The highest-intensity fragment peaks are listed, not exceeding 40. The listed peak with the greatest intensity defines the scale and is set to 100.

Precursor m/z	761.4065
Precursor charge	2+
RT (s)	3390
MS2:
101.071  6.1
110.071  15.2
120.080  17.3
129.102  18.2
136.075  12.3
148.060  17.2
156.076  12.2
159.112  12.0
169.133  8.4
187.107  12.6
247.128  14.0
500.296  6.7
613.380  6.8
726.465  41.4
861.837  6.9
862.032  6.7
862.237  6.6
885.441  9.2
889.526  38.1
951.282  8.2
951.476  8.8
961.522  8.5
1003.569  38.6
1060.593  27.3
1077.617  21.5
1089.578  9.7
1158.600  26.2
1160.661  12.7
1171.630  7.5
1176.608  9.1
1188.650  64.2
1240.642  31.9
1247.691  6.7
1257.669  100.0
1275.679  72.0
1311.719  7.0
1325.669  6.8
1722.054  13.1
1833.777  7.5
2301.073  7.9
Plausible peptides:
1) VPFRILYNGQSVE: almost certain, 99%
Elemental formula: C70H108N18O20
Theoretical neutral mass: 1520.7987 Da
Intensity explained: 68%
Backbone bonds with an ion: 10 of 12
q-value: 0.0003
Organism: Bos taurus
Measured neutral mass: 1520.798 Da
Order taken from the database: V1-P2, F3-R4
Annotated peaks: imm(Q) (101.071), imm(F) (120.080), imm(Y) (136.075), y(1) (148.060), int. SV-CO (159.112), a(2) (169.133), int. SV (187.107), y(2) (247.128), b(4) (500.296), b(5) (613.380), b(6) (726.465), b(7) (889.526), b(8) (1003.569), b(9) (1060.593), b(10)-NH3 (1171.630), b(10) (1188.650), a(11) (1247.691), b(11)-H2O (1257.669), b(11) (1275.679), y(11) (1325.669)

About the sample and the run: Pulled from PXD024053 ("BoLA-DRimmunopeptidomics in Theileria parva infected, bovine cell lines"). organism=Bos taurus. No protease digestion was performed before the peptides were measured.